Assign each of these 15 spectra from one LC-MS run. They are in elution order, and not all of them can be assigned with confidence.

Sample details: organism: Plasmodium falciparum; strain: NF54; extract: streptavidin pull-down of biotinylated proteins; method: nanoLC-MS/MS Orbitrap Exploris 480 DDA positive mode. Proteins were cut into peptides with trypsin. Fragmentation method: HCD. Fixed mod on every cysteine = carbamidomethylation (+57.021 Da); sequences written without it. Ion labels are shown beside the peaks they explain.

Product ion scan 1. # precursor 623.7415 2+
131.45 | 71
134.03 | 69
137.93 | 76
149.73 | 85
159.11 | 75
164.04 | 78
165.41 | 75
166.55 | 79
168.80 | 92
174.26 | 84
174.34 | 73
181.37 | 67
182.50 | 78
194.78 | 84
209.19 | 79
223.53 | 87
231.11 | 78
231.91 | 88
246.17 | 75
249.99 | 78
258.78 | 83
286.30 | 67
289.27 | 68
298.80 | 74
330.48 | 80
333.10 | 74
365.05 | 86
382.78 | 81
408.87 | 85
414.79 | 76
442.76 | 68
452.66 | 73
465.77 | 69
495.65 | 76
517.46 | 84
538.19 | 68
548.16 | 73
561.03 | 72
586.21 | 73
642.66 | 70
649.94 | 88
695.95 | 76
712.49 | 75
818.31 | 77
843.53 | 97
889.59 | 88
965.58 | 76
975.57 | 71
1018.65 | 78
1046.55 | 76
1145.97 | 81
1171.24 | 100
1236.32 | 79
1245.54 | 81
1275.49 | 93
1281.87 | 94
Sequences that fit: no reliable match

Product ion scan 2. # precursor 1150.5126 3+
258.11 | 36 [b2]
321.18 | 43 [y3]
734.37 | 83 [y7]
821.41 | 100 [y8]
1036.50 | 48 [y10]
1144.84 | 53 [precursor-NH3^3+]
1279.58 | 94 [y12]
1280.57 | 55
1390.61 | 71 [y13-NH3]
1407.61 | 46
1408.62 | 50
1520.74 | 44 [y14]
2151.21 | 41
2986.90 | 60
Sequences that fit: {"QEQEEEEQKQEEEQQIQDQSQSGLDQSSK": "90%"}
Matched intensity: 69%
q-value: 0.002

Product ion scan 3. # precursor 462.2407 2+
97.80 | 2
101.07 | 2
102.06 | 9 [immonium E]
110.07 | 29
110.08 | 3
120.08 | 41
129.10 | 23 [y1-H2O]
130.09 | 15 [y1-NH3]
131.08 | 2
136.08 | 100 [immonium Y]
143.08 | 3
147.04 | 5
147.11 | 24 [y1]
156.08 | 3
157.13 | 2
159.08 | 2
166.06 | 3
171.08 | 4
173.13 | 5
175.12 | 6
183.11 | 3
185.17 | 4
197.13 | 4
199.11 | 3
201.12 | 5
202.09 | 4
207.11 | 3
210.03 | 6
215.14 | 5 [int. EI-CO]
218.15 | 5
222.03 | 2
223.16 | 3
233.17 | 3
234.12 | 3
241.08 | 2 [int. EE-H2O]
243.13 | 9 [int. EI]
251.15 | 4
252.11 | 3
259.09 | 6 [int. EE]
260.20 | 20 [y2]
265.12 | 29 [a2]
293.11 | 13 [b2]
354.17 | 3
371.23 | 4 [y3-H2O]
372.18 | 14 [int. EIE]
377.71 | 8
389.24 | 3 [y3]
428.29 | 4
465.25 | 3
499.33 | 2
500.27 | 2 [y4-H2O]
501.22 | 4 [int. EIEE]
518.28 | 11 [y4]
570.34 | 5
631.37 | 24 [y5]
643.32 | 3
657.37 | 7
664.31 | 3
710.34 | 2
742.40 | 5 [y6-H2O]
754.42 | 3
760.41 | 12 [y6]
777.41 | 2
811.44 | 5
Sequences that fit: {"YEIEEIK": "98%"}
Matched intensity: 60%
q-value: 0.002

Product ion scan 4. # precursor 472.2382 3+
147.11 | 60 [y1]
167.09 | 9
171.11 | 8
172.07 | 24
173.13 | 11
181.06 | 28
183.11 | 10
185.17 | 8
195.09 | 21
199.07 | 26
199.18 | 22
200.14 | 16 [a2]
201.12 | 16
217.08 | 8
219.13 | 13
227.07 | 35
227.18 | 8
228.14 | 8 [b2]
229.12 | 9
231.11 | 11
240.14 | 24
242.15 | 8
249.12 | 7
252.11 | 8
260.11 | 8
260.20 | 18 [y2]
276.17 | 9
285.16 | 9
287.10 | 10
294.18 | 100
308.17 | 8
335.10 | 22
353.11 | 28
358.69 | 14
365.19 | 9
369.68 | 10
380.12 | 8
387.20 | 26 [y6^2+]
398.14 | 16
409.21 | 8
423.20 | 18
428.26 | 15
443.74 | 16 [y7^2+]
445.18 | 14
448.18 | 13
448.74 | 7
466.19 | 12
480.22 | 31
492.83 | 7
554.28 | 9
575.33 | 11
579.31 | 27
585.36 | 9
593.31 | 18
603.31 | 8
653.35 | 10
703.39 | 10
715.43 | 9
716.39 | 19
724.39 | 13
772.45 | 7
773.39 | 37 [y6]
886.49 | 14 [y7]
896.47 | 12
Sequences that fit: {"LNDDAIFNDHIK": "60%", "anything else": "40%"}

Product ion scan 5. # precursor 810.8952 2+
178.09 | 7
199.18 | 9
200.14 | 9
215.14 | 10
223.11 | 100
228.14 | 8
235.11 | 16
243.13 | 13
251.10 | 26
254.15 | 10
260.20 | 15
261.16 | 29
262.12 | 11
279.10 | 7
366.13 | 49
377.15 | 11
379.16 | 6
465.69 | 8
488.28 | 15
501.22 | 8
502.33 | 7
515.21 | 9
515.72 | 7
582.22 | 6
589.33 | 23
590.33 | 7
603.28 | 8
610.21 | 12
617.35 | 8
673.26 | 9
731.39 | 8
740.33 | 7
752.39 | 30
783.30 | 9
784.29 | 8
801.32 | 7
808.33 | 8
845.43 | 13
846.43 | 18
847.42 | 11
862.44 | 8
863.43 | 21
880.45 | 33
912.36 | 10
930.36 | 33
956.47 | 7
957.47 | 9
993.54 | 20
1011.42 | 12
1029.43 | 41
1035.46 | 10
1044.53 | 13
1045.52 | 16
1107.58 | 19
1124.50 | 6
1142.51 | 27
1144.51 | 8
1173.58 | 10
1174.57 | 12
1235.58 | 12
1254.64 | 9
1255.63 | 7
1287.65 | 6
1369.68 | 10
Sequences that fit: unassigned
Seems to contain ions of: EQYHDQEVLLEAQNNDEILK (3+, m/z 810.06): 260.20: y2; 502.33: y4; 617.35: y5; 673.26: b5; 731.39: y6; 801.32: b6; 845.43: y7; 930.36: b7; 1029.43: b8; 1044.53: y9; 1142.51: b9; 1173.58: y10

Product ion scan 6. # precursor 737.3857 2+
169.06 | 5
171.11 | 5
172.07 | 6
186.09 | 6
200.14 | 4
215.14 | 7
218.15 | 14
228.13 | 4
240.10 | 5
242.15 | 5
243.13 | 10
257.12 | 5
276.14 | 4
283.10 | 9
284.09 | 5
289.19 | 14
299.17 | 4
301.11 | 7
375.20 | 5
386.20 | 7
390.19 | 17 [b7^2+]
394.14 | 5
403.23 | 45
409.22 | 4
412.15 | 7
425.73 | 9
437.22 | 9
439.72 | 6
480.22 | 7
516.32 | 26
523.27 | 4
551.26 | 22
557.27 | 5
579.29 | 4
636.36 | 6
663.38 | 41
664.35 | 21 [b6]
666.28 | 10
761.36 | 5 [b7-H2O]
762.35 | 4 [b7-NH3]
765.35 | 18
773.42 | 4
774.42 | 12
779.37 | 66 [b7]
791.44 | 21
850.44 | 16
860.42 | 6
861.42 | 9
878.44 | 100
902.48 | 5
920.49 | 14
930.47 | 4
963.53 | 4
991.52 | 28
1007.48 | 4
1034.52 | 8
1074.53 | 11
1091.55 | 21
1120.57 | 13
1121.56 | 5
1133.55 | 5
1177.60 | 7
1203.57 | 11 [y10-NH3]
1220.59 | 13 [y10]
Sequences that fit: {"RPSVHSDLMYIR": "30%", "anything else": "70%"}

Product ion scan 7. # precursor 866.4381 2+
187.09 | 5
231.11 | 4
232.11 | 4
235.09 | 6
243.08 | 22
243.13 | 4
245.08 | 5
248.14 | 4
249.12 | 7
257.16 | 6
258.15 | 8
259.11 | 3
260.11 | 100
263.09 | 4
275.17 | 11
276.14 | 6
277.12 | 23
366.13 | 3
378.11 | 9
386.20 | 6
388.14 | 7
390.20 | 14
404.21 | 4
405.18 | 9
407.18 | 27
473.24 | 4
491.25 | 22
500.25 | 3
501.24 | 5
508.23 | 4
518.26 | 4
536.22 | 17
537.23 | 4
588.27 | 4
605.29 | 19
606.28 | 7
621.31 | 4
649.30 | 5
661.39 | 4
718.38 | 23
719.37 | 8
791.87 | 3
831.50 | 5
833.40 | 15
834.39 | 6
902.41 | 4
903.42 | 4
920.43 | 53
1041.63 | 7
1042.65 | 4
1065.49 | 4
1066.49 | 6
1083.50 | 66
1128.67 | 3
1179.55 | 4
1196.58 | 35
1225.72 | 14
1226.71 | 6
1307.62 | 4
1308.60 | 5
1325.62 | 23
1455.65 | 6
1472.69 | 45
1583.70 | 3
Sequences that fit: unassigned
Seems to contain ions of: MQFELYSDLNSEQK (2+, m/z 866.40): 260.11: b2; 275.17: y2; 404.21: y3; 407.18: b3; 491.25: y4; 536.22: b4; 605.29: y5; 649.30: b5; 718.38: y6; 833.40: y7; 920.43: y8; 1083.50: y9; 1196.58: y10; 1325.62: y11; 1472.69: y12

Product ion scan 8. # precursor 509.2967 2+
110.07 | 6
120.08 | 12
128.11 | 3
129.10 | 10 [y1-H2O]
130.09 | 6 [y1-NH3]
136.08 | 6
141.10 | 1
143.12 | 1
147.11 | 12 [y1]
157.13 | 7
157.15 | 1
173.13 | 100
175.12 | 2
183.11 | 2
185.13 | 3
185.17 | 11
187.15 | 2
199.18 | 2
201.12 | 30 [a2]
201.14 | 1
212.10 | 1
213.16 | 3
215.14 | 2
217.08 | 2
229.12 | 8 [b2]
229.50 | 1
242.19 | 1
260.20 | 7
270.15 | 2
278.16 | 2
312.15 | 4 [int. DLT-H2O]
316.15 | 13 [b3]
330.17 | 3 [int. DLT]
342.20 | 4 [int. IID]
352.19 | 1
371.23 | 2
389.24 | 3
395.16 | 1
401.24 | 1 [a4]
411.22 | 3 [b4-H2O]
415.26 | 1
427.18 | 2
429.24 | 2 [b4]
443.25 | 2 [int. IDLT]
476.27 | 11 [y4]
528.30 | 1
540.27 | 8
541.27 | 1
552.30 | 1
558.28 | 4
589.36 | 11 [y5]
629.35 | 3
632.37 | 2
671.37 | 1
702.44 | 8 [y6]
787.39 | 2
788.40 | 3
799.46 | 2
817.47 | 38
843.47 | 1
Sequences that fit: {"LDSIIDLTK": "80%", "anything else": "20%"}

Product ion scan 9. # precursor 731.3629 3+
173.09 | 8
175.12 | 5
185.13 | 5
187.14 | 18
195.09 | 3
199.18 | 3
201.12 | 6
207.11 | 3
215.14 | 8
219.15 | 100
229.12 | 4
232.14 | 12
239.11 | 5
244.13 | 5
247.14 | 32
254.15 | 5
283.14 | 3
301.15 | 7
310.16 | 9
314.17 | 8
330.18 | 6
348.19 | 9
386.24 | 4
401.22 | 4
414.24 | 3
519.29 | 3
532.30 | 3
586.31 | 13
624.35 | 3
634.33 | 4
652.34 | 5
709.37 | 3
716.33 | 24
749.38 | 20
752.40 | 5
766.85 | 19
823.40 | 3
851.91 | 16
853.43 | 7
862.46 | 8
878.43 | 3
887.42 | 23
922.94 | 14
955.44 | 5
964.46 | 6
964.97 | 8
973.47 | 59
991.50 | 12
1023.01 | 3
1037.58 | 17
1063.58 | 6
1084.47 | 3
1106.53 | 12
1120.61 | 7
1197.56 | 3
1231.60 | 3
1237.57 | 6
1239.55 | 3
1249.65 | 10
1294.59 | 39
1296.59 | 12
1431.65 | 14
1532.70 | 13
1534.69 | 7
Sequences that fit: unassigned

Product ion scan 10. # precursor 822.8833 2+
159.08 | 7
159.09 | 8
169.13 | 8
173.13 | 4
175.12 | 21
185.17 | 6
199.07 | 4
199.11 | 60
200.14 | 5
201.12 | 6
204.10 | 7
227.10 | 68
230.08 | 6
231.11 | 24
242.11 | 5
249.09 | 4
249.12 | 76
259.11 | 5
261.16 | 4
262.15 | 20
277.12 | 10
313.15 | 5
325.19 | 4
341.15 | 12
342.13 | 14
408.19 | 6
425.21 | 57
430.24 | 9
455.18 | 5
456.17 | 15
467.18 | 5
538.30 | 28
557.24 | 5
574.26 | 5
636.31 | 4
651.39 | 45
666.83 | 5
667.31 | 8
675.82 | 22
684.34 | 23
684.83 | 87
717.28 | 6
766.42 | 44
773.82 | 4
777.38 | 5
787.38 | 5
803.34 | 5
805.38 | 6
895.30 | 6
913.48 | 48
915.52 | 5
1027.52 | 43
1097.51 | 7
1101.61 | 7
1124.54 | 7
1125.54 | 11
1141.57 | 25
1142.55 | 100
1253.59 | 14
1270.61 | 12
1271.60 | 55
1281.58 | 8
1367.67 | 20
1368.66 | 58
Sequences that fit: no reliable match
Seems to contain ions of: EFPENNFDLIYSR (2+, m/z 822.39): 175.12: y1; 262.15: y2; 277.12: b2; 425.21: y3; 651.39: y5; 913.48: y7; 1027.52: y8; 1141.57: y9; 1270.61: y10

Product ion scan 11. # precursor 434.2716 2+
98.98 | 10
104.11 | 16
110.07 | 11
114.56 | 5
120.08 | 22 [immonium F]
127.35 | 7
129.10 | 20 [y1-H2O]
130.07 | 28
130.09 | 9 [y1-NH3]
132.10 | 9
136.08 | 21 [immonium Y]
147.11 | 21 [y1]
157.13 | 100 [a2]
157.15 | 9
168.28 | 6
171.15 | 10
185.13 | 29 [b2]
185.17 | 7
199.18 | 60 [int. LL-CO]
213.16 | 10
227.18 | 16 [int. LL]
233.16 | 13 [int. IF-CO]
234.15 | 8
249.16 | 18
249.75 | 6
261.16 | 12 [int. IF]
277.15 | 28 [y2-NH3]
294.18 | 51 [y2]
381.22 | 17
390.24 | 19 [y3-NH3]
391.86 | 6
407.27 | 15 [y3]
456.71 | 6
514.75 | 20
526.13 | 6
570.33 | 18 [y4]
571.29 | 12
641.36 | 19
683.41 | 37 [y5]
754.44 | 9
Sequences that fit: {"ALLYIFK": "90%"}
Matched intensity: 66%
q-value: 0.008

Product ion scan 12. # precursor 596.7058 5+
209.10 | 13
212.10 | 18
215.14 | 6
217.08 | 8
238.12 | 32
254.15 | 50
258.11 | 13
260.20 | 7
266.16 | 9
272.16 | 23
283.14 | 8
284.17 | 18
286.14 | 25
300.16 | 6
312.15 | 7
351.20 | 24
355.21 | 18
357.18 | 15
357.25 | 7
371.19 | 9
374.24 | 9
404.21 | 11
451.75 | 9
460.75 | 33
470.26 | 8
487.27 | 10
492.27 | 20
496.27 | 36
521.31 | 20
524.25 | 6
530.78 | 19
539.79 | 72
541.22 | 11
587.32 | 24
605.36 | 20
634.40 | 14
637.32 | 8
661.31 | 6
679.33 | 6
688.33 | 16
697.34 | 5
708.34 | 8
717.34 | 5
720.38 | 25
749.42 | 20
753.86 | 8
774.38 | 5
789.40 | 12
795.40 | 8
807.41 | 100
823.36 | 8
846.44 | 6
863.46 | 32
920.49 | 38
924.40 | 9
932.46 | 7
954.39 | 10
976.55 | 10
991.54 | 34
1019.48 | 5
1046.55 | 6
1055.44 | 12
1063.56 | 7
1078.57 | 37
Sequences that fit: unassigned
Seems to contain ions of: ESLNDLFNIK (2+, m/z 596.82): 217.08: b2; 260.20: y2; 374.24: y3; 521.31: y4; 634.40: y5; 749.42: y6; 863.46: y7; 976.55: y8

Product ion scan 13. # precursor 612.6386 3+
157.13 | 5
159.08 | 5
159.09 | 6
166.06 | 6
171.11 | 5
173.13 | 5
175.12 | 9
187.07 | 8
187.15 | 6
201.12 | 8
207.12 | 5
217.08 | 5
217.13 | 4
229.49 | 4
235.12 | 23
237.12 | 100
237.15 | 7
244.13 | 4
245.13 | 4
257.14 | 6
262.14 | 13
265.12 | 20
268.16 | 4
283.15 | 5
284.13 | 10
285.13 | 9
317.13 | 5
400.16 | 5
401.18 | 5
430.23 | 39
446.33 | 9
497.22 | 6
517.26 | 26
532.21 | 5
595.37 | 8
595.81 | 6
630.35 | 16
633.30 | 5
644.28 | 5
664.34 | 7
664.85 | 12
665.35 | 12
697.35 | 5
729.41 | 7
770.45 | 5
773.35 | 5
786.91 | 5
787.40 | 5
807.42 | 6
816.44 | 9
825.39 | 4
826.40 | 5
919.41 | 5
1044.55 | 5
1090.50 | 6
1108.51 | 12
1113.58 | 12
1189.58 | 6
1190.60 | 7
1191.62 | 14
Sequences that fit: no peptide assigned

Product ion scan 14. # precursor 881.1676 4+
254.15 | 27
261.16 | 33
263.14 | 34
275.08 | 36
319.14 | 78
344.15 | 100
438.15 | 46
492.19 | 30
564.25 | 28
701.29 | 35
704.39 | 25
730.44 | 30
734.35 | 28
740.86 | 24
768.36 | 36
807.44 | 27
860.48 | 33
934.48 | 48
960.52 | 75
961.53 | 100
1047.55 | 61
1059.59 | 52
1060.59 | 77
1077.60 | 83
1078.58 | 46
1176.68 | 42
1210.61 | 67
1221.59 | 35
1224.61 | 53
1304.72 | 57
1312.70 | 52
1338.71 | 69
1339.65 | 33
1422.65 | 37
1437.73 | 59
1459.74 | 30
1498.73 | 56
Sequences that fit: unknown

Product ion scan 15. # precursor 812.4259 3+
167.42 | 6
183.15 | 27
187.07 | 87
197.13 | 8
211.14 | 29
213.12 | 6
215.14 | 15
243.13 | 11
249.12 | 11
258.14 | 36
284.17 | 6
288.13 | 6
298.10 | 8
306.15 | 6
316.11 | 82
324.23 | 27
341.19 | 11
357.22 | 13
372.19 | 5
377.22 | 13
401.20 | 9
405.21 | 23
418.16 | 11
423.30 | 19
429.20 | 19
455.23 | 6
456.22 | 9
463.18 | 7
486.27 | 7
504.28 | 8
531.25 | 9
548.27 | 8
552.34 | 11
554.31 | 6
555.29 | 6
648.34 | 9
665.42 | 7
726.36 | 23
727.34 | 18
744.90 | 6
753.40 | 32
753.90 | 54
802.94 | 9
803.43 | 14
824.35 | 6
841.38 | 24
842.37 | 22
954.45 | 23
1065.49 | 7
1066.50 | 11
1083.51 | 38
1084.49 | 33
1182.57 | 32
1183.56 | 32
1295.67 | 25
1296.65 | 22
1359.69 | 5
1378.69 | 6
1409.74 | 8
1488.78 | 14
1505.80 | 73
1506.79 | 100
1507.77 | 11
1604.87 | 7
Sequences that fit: not identified